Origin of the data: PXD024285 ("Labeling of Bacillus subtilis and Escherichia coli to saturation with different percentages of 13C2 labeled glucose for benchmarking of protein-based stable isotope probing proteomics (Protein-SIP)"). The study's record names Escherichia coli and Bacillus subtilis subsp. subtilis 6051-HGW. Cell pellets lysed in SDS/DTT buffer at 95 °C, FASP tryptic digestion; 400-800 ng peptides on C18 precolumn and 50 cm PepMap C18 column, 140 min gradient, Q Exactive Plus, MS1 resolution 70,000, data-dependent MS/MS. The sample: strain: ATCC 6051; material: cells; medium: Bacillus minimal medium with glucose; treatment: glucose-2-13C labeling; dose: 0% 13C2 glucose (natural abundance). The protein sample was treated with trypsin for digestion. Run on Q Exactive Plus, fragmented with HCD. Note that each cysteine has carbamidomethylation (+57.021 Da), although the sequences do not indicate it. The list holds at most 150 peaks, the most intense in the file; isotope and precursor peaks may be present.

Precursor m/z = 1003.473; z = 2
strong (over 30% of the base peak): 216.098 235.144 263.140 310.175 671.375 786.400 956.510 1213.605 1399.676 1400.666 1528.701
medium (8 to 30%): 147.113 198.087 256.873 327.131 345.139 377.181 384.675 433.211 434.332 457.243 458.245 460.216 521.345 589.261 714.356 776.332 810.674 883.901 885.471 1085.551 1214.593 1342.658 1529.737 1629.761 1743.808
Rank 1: YVNTEGEQEAVDTLFYK [high, 99%]
Molecular formula: C90H132N20O32; Monoisotopic mass: 2004.9317 Da; Matched intensity: 84%; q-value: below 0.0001; Precursor neutral mass: 2004.931 Da; Residues the ladder does not order: Y1-V2, T13-L14
Ion assignments:
147.11: y1
198.09: NT-H2O internal
216.10: NT internal
235.14: a2
263.14: b2
310.18: y2
327.13: NTE-H2O internal
345.14: NTE internal
377.18: b3
457.24: y3
458.25: y3 M+1
460.22: b4-H2O
589.26: b5-H2O
671.38: y5
786.40: y6
885.47: y7
956.51: y8
1085.55: y9
1213.61: y10
1342.66: y11
1399.68: y12
1528.70: y13
1629.76: y14
1743.81: y15